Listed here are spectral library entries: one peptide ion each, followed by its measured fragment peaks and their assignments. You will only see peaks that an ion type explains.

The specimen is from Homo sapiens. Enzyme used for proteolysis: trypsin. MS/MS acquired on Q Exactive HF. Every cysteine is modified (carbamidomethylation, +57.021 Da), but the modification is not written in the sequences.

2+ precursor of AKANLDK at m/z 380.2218
129.102:1000 "y1-H2O"
130.086:126 "y1-NH3"
147.113:170 "y1"
158.094:18 "internal AN-CO"
186.087:91 "internal AN"
200.139:71 "b2"
262.140:141 "y2"
299.170:19 "internal ANL"
336.189:70 "y6-NH3²⁺"
344.702:80 "y6²⁺"
375.223:40 "y3"
414.196:23 "internal ANLD"
489.268:39 "y4"
542.288:18 "y5-H2O"
560.304:322 "y5"
Estimated probability: 99%

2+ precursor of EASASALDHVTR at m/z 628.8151
102.055:328 "a1"
110.071:300 "imm(H)"
131.081:124 "internal AS-CO"
159.076:238 "internal AS"
173.092:520 "a2"
175.118:318 "y1"
183.076:144 "b2-H2O"
201.087:703 "b2"
246.107:78 "internal SAS"
270.107:524 "b3-H2O"
276.165:313 "y2"
288.117:96 "b3"
341.144:359 "b4-H2O"
375.230:122 "y3"
406.220:212 "y7²⁺"
428.176:115 "b5-H2O"
449.740:303 "y8²⁺"
485.252:65 "y9²⁺"
512.294:977 "y4"
528.775:242 "y10²⁺"
564.292:78 "y11²⁺"
740.407:513 "y6"
811.443:491 "y7"
898.473:1000 "y8"
1056.538:442 "y10"
Estimated probability: 99%

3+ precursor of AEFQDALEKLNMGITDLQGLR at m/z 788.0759
101.072:47 "imm(Q)"
102.055:82 "imm(E)"
104.054:39 "imm(M)"
120.081:1000 "imm(F)"
173.092:326 "a2"
175.119:179 "y1"
201.087:463 "b2"
276.136:288 "internal FQ"
315.130:42 "internal QDA"
345.224:94 "y3"
348.152:46 "b3"
391.161:98 "internal FQD"
462.197:60 "internal FQDA"
473.286:94 "y4"
586.366:454 "y5"
701.391:228 "y6"
729.907:67 "y13²⁺"
802.440:778 "y7"
915.514:167 "y8"
972.555:628 "y9"
1073.054:63 "y19-NH3²⁺"
1103.583:186 "y10"
1217.627:319 "y11"
1330.706:180 "y12"
1587.848:52 "y14"
Estimated probability: 99%

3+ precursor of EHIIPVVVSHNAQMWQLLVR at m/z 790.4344
110.071:325 "imm(H)"
159.092:23 "imm(W)"
169.133:135 "internal PV-CO"
175.119:133 "y1"
197.128:312 "internal PV"
211.143:23 "internal IP"
223.154:24 "internal HI-CO"
225.098:31 "internal SH"
239.113:36 "a2"
249.098:739 "b2-H2O"
251.149:32 "internal HI"
267.108:1000 "b2"
274.187:31 "y2"
296.197:338 "internal PVV"
310.213:36 "internal IPV"
362.182:452 "b3-H2O"
380.192:934 "b3"
387.269:35 "y3"
395.261:81 "internal PVVV"
409.279:77 "internal IPVV"
475.262:64 "b4-H2O"
482.297:27 "internal PVVVS"
493.276:120 "b4"
500.351:70 "y4"
619.355:33 "internal PVVVSH"
628.409:57 "y5"
698.364:97 "y11²⁺"
741.880:75 "y12²⁺"
814.497:134 "y6"
832.434:30 "y14-NH3²⁺"
840.957:114 "y14²⁺"
890.475:35 "y15²⁺"
930.492:68 "y16-NH3²⁺"
939.016:477 "y16²⁺"
945.532:125 "y7"
995.541:113 "y17²⁺"
1052.094:20 "y18²⁺"
1073.584:117 "y8"
1144.624:197 "y9"
1258.665:276 "y10"
1395.735:171 "y11"
1482.769:255 "y12"
1581.822:107 "y13"
1680.894:24 "y14"
Estimated probability: 99%

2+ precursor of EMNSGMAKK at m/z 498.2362
102.056:167 "a1"
104.054:92 "imm(M)"
129.103:1000 "y1-H2O"
130.087:278 "y1-NH3"
147.113:373 "y1"
233.096:288 "a2"
243.079:94 "b2-H2O"
259.103:30 "internal NSG"
275.206:199 "y2"
346.246:93 "y3"
357.122:31 "b3-H2O"
359.680:30 "y7-NH3²⁺"
368.195:29 "y7²⁺"
489.230:116 "precursor-H2O²⁺"
501.181:33 "b5-H2O"
534.309:179 "y5"
621.338:204 "y6"
718.357:93 "y7-NH3"
735.381:330 "y7"
866.413:35 "y8"
Estimated probability: 99%